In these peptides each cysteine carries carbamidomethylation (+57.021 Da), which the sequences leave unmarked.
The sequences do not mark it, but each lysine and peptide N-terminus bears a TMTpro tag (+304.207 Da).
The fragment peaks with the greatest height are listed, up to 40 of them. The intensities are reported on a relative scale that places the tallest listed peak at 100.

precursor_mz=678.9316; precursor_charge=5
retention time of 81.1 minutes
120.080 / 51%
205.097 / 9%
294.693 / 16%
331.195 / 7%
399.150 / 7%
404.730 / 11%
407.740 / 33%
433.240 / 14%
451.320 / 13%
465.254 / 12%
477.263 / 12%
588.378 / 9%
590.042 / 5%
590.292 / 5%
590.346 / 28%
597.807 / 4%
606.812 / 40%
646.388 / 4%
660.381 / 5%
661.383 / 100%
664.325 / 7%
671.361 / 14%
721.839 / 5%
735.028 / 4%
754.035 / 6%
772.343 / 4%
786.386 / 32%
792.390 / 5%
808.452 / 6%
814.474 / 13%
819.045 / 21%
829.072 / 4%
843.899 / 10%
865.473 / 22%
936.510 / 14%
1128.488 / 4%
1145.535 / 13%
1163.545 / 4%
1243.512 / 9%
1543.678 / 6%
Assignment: GDLAFGAPGPRPPS(+79.97)PFDDPADDPEHK
Assignment confidence: secure, 99%
Elemental formula: C136[13C]14H223N34[15N]4O49P
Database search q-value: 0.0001
Source protein: Mediator of RNA polymerase II transcription subunit 12 (MED12, Q93074)
Neutral mass: 3389.622 Da
Residues the ladder does not order: G1-D2, P8-S14, P15-F16, P19-D21, P23-E24
Assignments: 451.320 y1+, 588.378 y2+, 294.693 y2++, 814.474 y4+, 407.740 y4++, 465.254 y5++, 606.812 y8++, 664.325 y9++, 721.839 y10++, 843.899 y12++, 819.045 y19+++, 477.263 b2+, 590.346 b3+, 661.383 b4+, 808.452 b5+, 865.473 b6+, 936.510 b7+, 597.807 y8-H2O++, 205.097 internal FG, 399.150 internal DDPA, 120.080 imm. F

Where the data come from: Sample origin: Homo sapiens. Urea lysis, reduction/alkylation, LysC/trypsin digestion, TMTpro-18plex labelling, Fe-NTA phosphopeptide enrichment (mini-phos), StageTip desalting; nanoLC on Accucore C18 column, Orbitrap Fusion Lumos with FAIMSpro, high-resolution MS2. Sample conditions: extract: phosphopeptide enrichment (Fe-NTA). enzyme=trypsin. The spectra come from Orbitrap Fusion Lumos, and fragmentation was by HCD.